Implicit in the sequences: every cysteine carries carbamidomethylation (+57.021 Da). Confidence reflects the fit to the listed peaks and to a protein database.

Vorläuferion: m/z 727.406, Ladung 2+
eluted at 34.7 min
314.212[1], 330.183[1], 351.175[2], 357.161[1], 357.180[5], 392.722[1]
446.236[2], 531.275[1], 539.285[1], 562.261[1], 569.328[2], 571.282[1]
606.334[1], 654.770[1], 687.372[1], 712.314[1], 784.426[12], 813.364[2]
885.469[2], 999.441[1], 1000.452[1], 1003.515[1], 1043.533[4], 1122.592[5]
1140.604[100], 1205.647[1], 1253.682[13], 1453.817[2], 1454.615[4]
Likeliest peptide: SLIPSATPQLSPSR
Estimated confidence: 0.99
Mods: none
Theoretical neutral mass: 1452.7936 Da
Species: Mus musculus
Precursor neutral mass: 1452.797 Da
Ions assigned:
b3	314.212
y7 2+	392.722
y4	446.236
b6	569.328
y6	687.372
y7	784.426
y8	885.469
y10	1043.533
y11-H2O	1122.592
y11	1140.604
y12	1253.682

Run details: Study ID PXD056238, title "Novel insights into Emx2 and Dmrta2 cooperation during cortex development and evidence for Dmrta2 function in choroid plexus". Origin (species): Mus musculus. RIME immunoprecipitation, on-filter (FASP) digestion with trypsin, nanoUHPLC C18 column 75 um x 25 cm, 200 nl/min, timsTOF Pro PASEF acquisition. The protease used was trypsin. Source instrument: timsTOF Pro.